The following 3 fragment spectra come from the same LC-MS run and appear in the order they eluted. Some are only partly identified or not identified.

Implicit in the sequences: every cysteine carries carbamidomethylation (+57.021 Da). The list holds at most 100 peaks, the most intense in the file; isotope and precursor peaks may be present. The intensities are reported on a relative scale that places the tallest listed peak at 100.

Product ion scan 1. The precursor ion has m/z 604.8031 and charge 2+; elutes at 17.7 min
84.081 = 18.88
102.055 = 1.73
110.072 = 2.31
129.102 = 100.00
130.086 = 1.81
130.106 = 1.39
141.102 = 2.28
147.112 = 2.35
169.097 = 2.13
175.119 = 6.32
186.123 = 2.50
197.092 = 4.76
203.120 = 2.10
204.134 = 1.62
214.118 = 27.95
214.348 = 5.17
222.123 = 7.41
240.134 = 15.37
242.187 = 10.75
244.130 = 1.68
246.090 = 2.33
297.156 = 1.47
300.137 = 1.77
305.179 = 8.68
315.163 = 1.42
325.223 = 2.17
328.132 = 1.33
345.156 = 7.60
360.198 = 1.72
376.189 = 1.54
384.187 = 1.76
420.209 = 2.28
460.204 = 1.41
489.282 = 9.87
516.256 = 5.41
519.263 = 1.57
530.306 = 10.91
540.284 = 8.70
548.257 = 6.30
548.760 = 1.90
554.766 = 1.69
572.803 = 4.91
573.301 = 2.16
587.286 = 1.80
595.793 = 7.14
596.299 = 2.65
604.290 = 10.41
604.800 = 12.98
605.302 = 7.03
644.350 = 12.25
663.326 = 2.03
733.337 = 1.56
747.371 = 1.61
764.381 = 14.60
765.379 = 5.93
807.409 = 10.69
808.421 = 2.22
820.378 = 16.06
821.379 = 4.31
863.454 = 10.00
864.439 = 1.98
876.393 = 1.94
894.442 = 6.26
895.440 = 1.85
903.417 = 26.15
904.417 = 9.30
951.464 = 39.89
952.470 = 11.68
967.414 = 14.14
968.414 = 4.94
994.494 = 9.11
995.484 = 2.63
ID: VNMVTDKDTGK via the M+1 peak
Probability correct: 0.99
Matched peaks:
- 84.081: K-NH3 immonium
- 129.102: y1-H2O
- 130.086: y1-NH3
- 130.106: y1-H2O isotope
- 147.112: y1
- 186.123: a2
- 197.092: b2-NH3
- 204.134: y2
- 214.118: b2
- 305.179: y3
- 328.132: b3-NH3
- 345.156: b3
- 420.209: y4
- 460.204: int(TDKD)
- 554.766: y10++
- 595.793: prec-NH3++
- 596.299: prec-NH3++ isotope
- 663.326: y6
- 764.381: y7
- 765.379: y7 isotope
- 863.454: y8
- 903.417: b8
- 904.417: b8 isotope
- 994.494: y9

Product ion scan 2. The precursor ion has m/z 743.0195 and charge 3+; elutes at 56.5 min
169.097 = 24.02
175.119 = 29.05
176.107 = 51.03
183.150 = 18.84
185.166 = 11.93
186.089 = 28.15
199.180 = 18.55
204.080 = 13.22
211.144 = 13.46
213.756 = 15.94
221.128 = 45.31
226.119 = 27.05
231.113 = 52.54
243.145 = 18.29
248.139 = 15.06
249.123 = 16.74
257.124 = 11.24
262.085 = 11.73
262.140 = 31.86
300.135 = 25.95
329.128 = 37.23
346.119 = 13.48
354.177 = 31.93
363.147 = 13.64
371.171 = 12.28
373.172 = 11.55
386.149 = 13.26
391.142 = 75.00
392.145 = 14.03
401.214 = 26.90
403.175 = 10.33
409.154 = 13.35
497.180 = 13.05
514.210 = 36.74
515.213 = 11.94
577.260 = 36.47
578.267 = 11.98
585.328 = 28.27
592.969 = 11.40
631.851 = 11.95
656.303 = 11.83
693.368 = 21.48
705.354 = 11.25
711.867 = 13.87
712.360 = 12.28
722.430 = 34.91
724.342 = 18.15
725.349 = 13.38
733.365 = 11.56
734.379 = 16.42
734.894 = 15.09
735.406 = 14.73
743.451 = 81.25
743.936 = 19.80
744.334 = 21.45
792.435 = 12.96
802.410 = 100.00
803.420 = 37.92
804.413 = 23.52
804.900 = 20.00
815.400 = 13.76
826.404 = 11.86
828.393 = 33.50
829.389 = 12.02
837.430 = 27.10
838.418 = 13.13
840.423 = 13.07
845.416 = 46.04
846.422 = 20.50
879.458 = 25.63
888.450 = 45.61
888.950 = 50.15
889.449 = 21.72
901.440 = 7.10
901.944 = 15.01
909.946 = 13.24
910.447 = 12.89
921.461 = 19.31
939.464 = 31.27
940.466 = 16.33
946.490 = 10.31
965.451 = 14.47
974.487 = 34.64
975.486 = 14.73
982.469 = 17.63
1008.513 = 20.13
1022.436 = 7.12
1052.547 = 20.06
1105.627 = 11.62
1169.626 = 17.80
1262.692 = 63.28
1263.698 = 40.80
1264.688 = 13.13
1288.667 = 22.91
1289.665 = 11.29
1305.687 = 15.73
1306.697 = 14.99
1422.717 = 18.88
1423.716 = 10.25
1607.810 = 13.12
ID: not identified

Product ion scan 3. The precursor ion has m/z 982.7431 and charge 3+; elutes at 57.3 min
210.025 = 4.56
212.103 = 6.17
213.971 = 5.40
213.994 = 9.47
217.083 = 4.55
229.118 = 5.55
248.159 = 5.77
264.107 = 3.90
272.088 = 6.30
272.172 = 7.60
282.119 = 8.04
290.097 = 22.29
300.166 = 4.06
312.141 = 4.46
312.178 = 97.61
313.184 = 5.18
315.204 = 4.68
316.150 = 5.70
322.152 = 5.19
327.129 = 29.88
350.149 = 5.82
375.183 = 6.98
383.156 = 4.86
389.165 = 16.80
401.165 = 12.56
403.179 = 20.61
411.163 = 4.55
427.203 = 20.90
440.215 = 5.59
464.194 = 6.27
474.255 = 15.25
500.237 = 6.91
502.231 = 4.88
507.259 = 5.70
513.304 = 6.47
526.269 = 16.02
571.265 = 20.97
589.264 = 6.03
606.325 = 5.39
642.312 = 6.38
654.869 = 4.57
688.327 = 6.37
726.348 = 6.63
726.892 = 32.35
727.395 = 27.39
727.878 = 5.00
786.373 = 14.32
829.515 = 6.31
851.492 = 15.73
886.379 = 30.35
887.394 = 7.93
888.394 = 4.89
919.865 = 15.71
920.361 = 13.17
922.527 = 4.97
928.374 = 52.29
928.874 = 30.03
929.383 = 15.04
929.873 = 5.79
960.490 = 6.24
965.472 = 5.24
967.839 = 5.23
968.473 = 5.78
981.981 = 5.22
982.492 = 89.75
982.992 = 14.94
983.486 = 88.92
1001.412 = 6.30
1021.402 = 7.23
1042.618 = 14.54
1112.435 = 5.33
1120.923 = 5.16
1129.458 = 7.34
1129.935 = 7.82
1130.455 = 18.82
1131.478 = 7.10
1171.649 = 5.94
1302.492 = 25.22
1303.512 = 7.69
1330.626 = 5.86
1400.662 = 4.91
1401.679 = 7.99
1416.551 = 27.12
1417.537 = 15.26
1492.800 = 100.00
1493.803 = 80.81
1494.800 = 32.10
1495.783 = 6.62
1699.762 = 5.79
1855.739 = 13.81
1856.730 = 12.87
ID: VSSDLWSEGEPNDLNGDEDCAEVDHR via the M+1 peak
Probability correct: 0.99
Matched peaks:
- 272.088: int(SSD-H2O)
- 290.097: int(SSD)
- 312.178: y2
- 313.184: y2 isotope
- 316.150: int(SDL)
- 327.129: int(PND)
- 389.165: b4
- 403.179: int(SSDL)
- 427.203: y3
- 440.215: int(PNDL)
- 526.269: y4
- 688.327: b6
- 726.348: y6
- 886.379: y7
- 919.865: y16-NH3++
- 920.361: y16-NH3++ isotope
- 928.374: y16++
- 928.874: y16++ isotope
- 929.383: y16++ 2nd isotope
- 1001.412: y8
- 1021.402: y18++
- 1112.435: y9-H2O
- 1120.923: y20-NH3++
- 1129.458: y20++
- 1130.455: y9
- 1302.492: y11
- 1416.551: y12
- 1855.739: y16
- 1856.730: y16 isotope

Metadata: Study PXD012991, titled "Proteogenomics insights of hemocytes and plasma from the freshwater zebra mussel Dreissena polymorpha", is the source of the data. Biological source: Dreissena polymorpha. Digested with trypsin. Instrument | Q Exactive.